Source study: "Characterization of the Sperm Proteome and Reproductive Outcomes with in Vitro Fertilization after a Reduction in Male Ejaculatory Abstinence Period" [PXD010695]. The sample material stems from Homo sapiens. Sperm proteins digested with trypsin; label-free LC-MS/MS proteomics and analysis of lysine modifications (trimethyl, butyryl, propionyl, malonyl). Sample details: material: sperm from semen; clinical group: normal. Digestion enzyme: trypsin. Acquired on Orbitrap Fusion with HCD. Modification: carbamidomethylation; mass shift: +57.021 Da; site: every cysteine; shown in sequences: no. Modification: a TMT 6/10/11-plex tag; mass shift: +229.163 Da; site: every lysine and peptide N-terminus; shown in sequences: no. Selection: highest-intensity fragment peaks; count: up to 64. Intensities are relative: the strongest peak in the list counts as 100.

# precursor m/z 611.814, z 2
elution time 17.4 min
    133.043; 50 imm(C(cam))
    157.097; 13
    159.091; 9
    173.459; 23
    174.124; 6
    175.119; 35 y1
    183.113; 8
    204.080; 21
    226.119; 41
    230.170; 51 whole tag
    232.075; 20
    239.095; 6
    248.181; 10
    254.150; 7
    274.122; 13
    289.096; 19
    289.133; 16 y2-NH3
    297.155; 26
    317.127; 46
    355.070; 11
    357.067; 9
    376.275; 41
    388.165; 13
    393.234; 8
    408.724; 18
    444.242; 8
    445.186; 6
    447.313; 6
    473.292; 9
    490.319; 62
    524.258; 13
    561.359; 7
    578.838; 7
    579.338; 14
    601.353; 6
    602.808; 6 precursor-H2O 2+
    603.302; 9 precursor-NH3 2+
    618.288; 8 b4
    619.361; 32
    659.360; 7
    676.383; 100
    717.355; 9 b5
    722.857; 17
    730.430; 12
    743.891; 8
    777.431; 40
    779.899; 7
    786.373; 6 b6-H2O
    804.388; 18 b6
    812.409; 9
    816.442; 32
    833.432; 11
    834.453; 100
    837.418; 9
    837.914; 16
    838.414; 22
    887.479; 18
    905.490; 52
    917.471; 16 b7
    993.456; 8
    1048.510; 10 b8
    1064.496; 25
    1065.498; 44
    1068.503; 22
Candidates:
1) GNCGVSIMR | 90%
Cleavages seen: 5 of 8
Source protein: Uracil phosphoribosyltransferase homolog (UPRT, Q96BW1)
Residues: 178-186
Precursor neutral mass: 1221.613 Da
Residues the ladder does not order: G1-G4